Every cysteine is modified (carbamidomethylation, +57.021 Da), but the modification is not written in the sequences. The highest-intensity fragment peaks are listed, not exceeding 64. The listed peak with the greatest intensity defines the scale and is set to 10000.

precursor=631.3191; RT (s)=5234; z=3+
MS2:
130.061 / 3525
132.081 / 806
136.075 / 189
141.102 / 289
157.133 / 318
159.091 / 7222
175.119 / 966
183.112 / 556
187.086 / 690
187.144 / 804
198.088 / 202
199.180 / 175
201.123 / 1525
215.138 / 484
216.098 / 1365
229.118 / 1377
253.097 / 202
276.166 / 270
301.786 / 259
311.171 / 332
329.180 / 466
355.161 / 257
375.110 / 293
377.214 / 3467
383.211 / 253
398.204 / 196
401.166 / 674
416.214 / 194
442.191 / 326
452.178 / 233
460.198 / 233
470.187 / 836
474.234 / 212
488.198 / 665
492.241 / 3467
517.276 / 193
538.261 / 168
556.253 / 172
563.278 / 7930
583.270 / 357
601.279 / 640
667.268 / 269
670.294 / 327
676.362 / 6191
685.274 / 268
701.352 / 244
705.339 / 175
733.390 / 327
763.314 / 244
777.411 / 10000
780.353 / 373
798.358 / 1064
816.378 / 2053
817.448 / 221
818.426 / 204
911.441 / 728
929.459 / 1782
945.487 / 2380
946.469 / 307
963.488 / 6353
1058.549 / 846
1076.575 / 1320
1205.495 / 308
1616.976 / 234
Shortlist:
1. LDGDSLSQIWTLADTTR 99%
Chemical formula: C81H130N22O30 | Theoretical neutral mass: 1890.9323 Da | Intensity explained: 83% | Bond coverage: 13 of 16 | Organism: Sordaria macrospora | Order not shown by the fragments: L1-D2, G3-D4, S7-Q8
Fragment matches: 175.119 -> y1, 276.166 -> y2, 377.214 -> y3, 492.241 -> y4, 563.278 -> y5, 676.362 -> y6, 777.411 -> y7, 963.488 -> y8, 1076.575 -> y9, 229.118 -> b2, 401.166 -> b4, 488.198 -> b5, 601.279 -> b6, 816.378 -> b8, 929.459 -> b9, 474.234 -> y4-H2O, 945.487 -> y8-H2O, 946.469 -> y8-NH3, 470.187 -> b5-H2O, 583.270 -> b6-H2O, 798.358 -> b8-H2O, 911.441 -> b9-H2O, 201.123 -> a2, 187.144 -> int TL-CO, 198.088 -> int SQ-H2O, 215.138 -> int TL, 216.098 -> int SQ, 311.171 -> int LSQ-H2O, 329.180 -> int LSQ, 416.214 -> int SLSQ, 159.091 -> W immonium

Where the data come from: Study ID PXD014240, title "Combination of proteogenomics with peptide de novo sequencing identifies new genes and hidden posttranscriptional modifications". The sample derives from Sordaria macrospora. Recorded for this sample: strain: R19027 (wild type); genotype: wild type; genome: PRJNA391581; material: mycelium; time: 7 days; medium: BMM liquid medium; method: trypsin digestion, pH 8. Digestion of the proteins employed trypsin.